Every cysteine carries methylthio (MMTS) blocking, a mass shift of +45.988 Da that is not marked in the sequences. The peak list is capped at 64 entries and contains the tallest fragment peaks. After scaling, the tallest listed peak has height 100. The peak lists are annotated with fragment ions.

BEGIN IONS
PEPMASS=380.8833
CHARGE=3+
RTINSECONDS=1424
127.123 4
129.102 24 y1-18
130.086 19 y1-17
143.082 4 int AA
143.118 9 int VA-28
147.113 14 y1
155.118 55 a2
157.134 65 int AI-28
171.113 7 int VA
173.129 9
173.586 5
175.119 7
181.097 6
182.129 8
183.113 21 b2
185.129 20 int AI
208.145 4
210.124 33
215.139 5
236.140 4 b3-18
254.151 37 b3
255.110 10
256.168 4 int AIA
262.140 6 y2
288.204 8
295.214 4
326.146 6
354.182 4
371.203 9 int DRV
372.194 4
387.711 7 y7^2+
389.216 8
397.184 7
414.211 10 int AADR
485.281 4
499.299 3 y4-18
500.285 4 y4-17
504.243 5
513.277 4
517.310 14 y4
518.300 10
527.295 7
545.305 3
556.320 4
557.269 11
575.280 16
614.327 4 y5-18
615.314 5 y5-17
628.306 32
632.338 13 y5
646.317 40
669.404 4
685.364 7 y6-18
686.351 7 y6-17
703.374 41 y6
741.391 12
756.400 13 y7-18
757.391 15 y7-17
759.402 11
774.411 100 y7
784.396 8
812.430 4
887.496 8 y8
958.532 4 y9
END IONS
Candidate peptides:
1. T[-18.0106]VAIAADRVDK (confidence 90%)
PTMs: dehydration on T1 | Molecular formula: C49H85N15O16 | Monoisotopic mass: 1139.6299 Da | Mass error: -1.6 ppm | Share of listed intensity explained: 64% | Backbone bonds with an ion: 8 of 10 | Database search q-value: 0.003 | Neutral mass: 1139.628 Da | Stretches of unproven order: T1-V2, R8-V9

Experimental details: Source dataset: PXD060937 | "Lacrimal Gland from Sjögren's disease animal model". The material is from Mus musculus. Sample details: material: lacrimal gland; strain: BALB/c; health: healthy control; time: 38 weeks of age; extract: urea lysate, S-Trap tryptic digest. Protein digestion was performed with trypsin. Acquisition details: instrument Orbitrap Fusion ETD, fragmentation HCD.